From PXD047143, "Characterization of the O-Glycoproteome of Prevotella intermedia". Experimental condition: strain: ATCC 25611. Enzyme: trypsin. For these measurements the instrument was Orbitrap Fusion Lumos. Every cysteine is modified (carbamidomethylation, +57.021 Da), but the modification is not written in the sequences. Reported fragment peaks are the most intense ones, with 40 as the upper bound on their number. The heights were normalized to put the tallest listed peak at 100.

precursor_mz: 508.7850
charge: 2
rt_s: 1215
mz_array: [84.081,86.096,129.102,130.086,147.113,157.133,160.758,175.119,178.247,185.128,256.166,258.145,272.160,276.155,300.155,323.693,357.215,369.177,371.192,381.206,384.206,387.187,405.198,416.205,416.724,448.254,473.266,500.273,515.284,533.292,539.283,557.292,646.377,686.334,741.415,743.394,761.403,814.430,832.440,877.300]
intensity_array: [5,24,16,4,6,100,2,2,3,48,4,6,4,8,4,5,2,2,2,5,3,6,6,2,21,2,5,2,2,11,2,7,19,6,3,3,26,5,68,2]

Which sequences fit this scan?
AIAN[Deamidated]IKEEK
Reliability: 0.99
Could also be: n/a

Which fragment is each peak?
157.133 [a2], 832.440 [y7], 185.128 [b2], 761.403 [y6], 86.096 [Imm-L/I], 416.724 [y7++], 646.377 [y5], 129.102 [y1-H2O], 533.292 [y4], 276.155 [y2], 258.145 [y2-H2O], 147.113 [y1], 387.187 [y3-H2O], 405.198 [y3], 323.693 [y5++], 84.081 [Imm-K-NH3], 814.430 [y7-H2O], 381.206 [y6++], 473.266 [y8++], 130.086 [y1-NH3], 256.166 [b3], 300.155 [int(IAN[Deamidated])], 741.415 [b7], 743.394 [y6-H2O], 371.192 [b4], 515.284 [y4-H2O], 500.273 [prec-NH3++], 357.215 [int(N[Deamidated]IK)]

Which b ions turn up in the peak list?
b2, b3, b4 and b7.

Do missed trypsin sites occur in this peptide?
n = 1; after K6.

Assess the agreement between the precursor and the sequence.
The theoretical m/z is 508.7848, which gives an error of +0.5 ppm.

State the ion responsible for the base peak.
The signal at m/z 157.133 is annotated a2: the first 2 residues (AI), charge 1+, minus CO.